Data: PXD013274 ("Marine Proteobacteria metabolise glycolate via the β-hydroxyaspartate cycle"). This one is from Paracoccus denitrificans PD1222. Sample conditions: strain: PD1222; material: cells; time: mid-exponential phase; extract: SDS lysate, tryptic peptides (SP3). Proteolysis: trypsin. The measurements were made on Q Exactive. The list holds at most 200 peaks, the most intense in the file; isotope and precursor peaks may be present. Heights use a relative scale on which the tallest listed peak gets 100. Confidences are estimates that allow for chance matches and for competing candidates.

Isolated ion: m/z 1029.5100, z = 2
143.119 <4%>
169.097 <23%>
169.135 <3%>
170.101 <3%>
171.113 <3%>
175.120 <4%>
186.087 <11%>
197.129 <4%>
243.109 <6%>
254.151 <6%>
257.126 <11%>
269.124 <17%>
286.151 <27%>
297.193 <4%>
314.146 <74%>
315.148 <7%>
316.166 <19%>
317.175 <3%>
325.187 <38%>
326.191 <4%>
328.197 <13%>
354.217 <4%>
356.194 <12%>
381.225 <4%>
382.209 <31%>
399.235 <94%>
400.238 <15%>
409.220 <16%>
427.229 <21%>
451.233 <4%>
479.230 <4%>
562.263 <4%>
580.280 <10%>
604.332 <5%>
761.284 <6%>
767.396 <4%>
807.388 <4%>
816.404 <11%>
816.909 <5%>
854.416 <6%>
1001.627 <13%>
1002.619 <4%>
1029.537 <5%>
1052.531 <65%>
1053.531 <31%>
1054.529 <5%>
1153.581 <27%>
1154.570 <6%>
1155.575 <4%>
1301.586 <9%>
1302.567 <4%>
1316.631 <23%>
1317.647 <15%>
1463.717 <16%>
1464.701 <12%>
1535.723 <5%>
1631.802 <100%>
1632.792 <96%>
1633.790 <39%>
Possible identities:
1. AGGAGIPAFYTPTSYGTDLAK, 0.99
Modified residues: none
Elemental formula: C94H140N22O30
Monoisotopic mass: 2057.0106 Da
Intensity explained: 77%
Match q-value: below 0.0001
Protein match: 3-oxoacid CoA-transferase, A subunit (Pden_5020, A1BC36)
Residues the ladder does not order: A1-G3, P7-A8, P12-T13, G16-K21
Annotated peaks:
143.119	int(GI-CO)
169.097	int(PA)
170.101	int(PA) isotope
171.113	int(GI)
186.087	b3
243.109	int(GGAG)
257.126	b4
286.151	a5
314.146	b5
315.148	b5 isotope
316.166	int(PAF)
399.235	a6
400.238	a6 isotope
409.220	b6-H2O
427.229	b6
479.230	int(PAFY)
580.280	int(PAFYT)
604.332	y6
767.396	y7
807.388	y15-H2O++
816.404	y15++
816.909	y15++ isotope
854.416	y8
1052.531	y10
1053.531	y10 isotope
1054.529	y10 2nd isotope
1153.581	y11
1316.631	y12
1463.717	y13
1631.802	y15
1632.792	y15 isotope
1633.790	y15 2nd isotope